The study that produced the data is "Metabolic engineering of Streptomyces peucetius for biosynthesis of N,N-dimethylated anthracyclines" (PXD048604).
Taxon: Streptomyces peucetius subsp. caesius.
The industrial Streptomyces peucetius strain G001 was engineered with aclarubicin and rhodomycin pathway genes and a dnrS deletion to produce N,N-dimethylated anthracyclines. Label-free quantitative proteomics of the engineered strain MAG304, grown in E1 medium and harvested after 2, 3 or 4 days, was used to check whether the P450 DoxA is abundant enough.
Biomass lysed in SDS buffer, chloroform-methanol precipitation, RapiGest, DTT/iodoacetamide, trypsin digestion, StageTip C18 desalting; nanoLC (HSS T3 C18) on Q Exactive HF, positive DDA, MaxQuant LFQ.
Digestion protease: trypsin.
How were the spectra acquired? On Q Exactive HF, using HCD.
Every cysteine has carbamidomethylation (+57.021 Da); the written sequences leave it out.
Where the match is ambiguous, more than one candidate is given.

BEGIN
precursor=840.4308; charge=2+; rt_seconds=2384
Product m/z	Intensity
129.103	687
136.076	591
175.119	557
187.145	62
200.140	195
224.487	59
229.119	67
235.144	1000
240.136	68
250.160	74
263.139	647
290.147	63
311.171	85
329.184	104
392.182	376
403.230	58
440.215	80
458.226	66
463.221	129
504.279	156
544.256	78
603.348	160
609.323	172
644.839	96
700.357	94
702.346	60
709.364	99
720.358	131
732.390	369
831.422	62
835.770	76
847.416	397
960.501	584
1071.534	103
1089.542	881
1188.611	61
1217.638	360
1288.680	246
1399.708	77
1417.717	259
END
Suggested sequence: YVEAKELDEVTLDR (confidence 0.99)
Modified residues: none
Formula: C73H118N18O27
Calculated monoisotopic mass: 1678.8414 Da
Precursor error: +3.4 ppm
Matched intensity: 87%
Bonds covered: 12 of 13
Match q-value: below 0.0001
Peak identities:
136.08 → imm Y
175.12 → y1
200.14 → internal AK
229.12 → internal VE
235.14 → a2
263.14 → b2
290.15 → y2
311.17 → internal EAK-H2O
329.18 → internal EAK
392.18 → b3
403.23 → y3
458.23 → internal EAKE
463.22 → b4
504.28 → y4
603.35 → y5
609.32 → y10 2+
644.84 → y11 2+
700.36 → y12-H2O 2+
702.35 → b6-H2O
709.36 → y12 2+
720.36 → b6
732.39 → y6
831.42 → prec-H2O 2+
847.42 → y7
960.50 → y8
1071.53 → y9-H2O
1089.54 → y9
1217.64 → y10
1288.68 → y11
1399.71 → y12-H2O
1417.72 → y12